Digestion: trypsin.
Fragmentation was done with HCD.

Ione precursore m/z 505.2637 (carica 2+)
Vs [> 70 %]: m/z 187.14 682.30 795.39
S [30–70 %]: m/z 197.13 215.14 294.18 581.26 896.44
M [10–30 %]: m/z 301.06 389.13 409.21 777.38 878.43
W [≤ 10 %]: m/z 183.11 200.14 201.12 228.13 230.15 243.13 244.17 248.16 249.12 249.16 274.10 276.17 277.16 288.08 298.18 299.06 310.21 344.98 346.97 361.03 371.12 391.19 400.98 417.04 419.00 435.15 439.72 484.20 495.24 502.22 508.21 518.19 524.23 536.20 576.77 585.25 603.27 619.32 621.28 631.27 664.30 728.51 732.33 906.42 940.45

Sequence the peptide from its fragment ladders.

A precursor at m/z 505.2637 with charge 2+ means a neutral mass of 1008.513 Da.

y series, C-terminal end first, starting from the mass of water plus a proton (19.018):
y2 294.18: +275.16 = a gap, perhaps F + K
y3 409.21: +115.03 = D
y4 524.23: +115.02 = D
y5 581.26: +57.03 = G
y6 682.30: +101.04 = T
y7 795.39: +113.09 = L/I
y8 896.44: +101.05 = T
Taking the last y ion from MH+ leaves 113.08 = L/I

These singly charged ions give only part of the sequence: LTLTGDD[275.16]. Mass does not tell L from I, so L stands for either.

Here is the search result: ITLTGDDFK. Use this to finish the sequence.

The gap of 275.16 is FK, calculated 275.163.
Its calculated mass is 1008.513 Da, and the precursor gives 1008.513.

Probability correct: 0.99
Identified fragments:
  187.14 a2
  197.13 b2-H2O
  215.14 b2
  274.10 internal-TGD
  276.17 y2-H2O
  277.16 y2-NH3
  288.08 internal-GDD
  294.18 y2
  310.21 b3-H2O
  389.13 internal-TGDD
  391.19 y3-H2O
  409.21 y3
  435.15 internal-GDDF
  439.72 y8-H2O++
  524.23 y4
  581.26 y5
  664.30 y6-H2O
  682.30 y6
  777.38 y7-H2O
  795.39 y7
  878.43 y8-H2O
  896.44 y8